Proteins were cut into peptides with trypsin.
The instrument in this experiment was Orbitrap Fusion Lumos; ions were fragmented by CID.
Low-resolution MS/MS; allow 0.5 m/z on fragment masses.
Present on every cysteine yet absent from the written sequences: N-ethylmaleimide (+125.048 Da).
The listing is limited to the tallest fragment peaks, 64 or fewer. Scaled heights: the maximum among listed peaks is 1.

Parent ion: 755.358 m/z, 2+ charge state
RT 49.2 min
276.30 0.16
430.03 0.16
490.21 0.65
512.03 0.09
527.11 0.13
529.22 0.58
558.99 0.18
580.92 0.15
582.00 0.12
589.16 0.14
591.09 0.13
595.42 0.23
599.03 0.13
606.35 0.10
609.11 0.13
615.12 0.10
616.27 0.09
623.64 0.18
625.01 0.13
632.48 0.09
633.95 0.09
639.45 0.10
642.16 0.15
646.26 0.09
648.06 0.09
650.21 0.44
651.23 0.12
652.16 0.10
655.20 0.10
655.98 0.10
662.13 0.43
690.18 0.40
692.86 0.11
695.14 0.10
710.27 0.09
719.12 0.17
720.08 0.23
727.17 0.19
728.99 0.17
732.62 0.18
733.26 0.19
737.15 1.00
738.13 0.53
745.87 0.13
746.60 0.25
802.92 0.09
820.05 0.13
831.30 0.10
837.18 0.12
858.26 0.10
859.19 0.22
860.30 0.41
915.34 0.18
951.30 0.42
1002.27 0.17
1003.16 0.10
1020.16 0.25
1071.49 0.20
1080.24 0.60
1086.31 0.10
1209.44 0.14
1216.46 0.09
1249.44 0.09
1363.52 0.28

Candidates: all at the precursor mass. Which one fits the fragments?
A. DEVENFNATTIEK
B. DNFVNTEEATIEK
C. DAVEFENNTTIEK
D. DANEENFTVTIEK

The peptide is DANEENFTVTIEK (D). Matches (b and y ions) = 6 for A, 6 for B, 6 for C and 14 for D.

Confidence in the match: confident, 99%
Identified fragments:
y4: 490.21
y9: 1080.24
y11^2: 662.13
y8: 951.30
y6: 690.18
b12: 1363.52
b9: 1020.16
b5: 558.99
b9-18: 1002.27
b4: 430.03
y5: 589.16
y10: 1209.44
b7: 820.05
y7: 837.18
b6-17: 655.98
b9-18 isotope: 1003.16
b11-18: 1216.46